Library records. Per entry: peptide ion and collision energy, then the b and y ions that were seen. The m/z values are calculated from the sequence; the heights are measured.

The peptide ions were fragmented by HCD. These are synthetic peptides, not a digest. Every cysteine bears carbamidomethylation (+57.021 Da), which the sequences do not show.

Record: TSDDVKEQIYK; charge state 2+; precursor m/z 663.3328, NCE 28
147.113 626 y1
189.087 466 b2
304.114 149 b3
310.176 999 y2
404.732 54 y6(2+)
419.141 634 b4
423.260 169 y3
452.206 95 b8(2+)
454.266 203 y7(2+)
508.748 31 b9(2+)
511.779 331 y8(2+)
518.209 267 b5
551.319 218 y4
569.293 818 y9(2+)
590.280 18 b10(2+)
612.809 964 y10(2+)
646.304 76 b6
680.361 448 y5
775.347 131 b7
808.456 771 y6
903.405 324 b8
907.525 359 y7
1016.490 481 b9
1022.552 203 y8
1137.579 355 y9
1179.553 153 b10
1224.611 62 y10

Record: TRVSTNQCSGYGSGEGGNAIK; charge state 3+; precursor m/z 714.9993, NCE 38
147.113 484 y1
258.156 353 b2
260.197 211 y2
330.177 174 b6(2+)
331.234 160 y3
357.224 162 b3
394.206 327 b7(2+)
444.257 176 b4
502.298 240 y5
545.304 392 b5
559.320 638 y6
659.347 999 b6
745.384 525 y8
787.406 783 b7
832.416 338 y9
889.437 951 y10
947.436 190 b8
1034.468 256 b9
1091.490 765 b10
1109.522 179 y12

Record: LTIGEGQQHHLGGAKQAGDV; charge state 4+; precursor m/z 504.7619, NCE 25
118.086 41 y1
215.139 284 b2
233.113 17 y2
501.587 37 y15(3+)
526.778 13 y11(2+)
544.601 40 y16(3+)
563.608 397 y17(3+)
595.307 50 y12(2+)
595.311 50 b18(3+)
601.303 999 y18(3+)
633.654 56 b19(3+)
634.985 356 y19(3+)
700.357 23 b14(2+)
745.384 17 y8
751.877 105 y15(2+)
802.405 55 y9
816.398 56 y16(2+)
844.909 488 y17(2+)

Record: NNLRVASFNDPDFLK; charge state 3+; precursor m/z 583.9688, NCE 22
147.113 72 y1
229.093 203 b2
260.197 68 y2
299.177 38 b5(2+)
310.176 178 y5(2+)
334.696 115 b6(2+)
342.177 42 b3
378.212 123 b7(2+)
424.711 141 y7(2+)
451.746 122 b8(2+)
498.245 180 y8(2+)
508.767 143 b9(2+)
541.761 111 y9(2+)
566.281 255 b10(2+)
577.280 25 y10(2+)
597.347 115 b5
619.345 999 y5
668.384 306 b6
704.865 208 y12(2+)
734.372 472 y6
755.416 385 b7
761.407 710 y13(2+)
802.397 34 b14(2+)
818.428 193 y14(2+)
848.415 802 y7
902.484 261 b8
995.483 120 y8
1016.527 32 b9
1082.515 203 y9